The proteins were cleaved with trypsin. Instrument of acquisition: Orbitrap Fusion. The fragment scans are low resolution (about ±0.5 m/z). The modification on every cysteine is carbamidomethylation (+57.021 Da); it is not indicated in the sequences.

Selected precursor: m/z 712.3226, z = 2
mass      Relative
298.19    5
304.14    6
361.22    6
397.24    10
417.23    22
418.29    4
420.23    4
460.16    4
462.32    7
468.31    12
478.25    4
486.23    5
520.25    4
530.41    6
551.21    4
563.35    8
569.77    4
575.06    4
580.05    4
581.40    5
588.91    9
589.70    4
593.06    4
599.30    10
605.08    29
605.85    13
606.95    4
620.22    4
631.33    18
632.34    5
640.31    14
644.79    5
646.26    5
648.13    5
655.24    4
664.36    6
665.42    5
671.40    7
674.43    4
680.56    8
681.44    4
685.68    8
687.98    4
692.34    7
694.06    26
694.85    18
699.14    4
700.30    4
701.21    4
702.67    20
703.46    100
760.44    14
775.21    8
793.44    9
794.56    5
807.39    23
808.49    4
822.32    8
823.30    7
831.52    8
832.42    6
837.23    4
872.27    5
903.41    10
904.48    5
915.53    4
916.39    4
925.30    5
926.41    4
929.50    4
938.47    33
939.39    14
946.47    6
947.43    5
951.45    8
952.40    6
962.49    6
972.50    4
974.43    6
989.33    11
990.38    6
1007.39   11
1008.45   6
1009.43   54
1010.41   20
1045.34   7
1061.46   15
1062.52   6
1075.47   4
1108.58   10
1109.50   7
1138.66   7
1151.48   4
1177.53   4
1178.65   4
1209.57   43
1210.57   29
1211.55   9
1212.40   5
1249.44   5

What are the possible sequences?
GSAM[+15.9949]DDAETILER
Conf.: confident

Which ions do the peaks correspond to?
y2 = 304.14, y3 = 417.23, y4 = 530.41, y5 = 631.33, y6 = 760.44, y7 = 831.52, y8 = 946.47, y9 = 1061.46, y10^2+ = 605.08, y11^2+ = 640.31, b5 = 478.25, b10 = 1007.39, b12 = 1249.44, b5-H2O = 460.16, b7-H2O = 646.26, b8-H2O = 775.21, b10-H2O = 989.33, p-H2O^2+ = 703.46, y3 M+1 = 418.29, y5 M+1 = 632.34, b10-H2O M+1 = 990.38, b10 M+1 = 1008.45, y9 M+1 = 1062.52

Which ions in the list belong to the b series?
b5, b10 and b12.

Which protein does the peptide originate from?
Elongation factor G, chloroplastic (KP509_04G106300, A0A8T2UVZ8), residues 375 to 387.

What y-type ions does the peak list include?
y2, y3, y4, y5, y6, y7, y8, y9, y10 and y11.

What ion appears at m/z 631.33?
It is y5 at m/z 631.33: the last 5 residues (TILER), charge 1+.